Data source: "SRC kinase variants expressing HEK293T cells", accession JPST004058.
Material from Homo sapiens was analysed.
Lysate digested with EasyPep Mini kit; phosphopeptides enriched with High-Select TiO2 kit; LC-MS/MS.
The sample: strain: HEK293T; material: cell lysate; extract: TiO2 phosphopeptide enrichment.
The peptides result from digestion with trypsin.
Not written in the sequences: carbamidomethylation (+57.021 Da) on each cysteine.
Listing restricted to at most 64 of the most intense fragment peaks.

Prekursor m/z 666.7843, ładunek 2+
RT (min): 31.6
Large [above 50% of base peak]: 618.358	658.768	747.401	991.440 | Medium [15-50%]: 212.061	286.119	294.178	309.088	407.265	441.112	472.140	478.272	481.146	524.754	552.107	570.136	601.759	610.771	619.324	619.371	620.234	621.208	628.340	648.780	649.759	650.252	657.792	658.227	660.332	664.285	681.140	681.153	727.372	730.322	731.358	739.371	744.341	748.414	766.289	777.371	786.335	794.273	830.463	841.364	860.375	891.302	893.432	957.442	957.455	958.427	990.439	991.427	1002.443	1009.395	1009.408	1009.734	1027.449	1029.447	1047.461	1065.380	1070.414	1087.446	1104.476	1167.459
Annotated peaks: y_2 = 294.178, y_3 = 407.265, y_5 = 618.358, y_6 = 747.401, y_7 = 990.439, y_8 = 1104.476, y_8-NH3 = 1087.446
Candidates:
#1 NNNY[Phospho]EPNLFK: firm
PTMs: phosphorylation on Y4
Molecular formula: C56H82N15O21P
Theoretical neutral mass: 1331.5547 Da
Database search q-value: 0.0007
Source protein: Breast cancer type 2 susceptibility protein (BRCA2, P51587)
Residues: 54-63
Order not shown by the fragments: P6-N7, F9-K10